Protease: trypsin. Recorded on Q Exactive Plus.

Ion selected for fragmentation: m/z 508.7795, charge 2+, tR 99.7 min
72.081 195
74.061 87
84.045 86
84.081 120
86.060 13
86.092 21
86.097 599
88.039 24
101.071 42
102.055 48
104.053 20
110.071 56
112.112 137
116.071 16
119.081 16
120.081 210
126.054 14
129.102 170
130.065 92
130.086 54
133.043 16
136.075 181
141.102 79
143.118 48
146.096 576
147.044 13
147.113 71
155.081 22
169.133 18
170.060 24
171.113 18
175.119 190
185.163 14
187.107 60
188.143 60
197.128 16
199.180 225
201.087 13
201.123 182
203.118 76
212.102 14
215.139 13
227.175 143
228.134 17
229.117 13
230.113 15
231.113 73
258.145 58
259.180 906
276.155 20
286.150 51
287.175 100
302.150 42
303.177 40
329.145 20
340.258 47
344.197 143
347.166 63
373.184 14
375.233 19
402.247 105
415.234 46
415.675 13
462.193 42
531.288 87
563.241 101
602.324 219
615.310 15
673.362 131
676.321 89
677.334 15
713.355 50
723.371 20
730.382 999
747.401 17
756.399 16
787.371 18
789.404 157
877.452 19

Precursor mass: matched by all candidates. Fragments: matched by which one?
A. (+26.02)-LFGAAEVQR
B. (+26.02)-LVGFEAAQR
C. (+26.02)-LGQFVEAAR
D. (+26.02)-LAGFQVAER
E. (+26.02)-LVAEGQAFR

A
Count of matched b and y ions: 12 for A, 3 for B, 3 for C, 4 for D and 2 for E.

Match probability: 90%
Assigned peaks:
- immonium V, 72.08
- immonium E-H2O, 84.05
- immonium L/I, 86.10
- immonium Q, 101.07
- immonium E, 102.06
- a1, 112.11
- immonium F, 120.08
- y1, 175.12
- internal AE, 201.09
- internal EV-CO, 201.12
- internal VQ, 228.13
- internal EV, 229.12
- a2, 259.18
- y2-NH3, 286.15
- b2, 287.18
- y2, 303.18
- internal GAAE, 329.15
- b3, 344.20
- y3, 402.25
- b4, 415.23
- y4, 531.29
- y5, 602.32
- b6, 615.31
- y6, 673.36
- y7-NH3, 713.36
- y7, 730.38
- y8, 877.45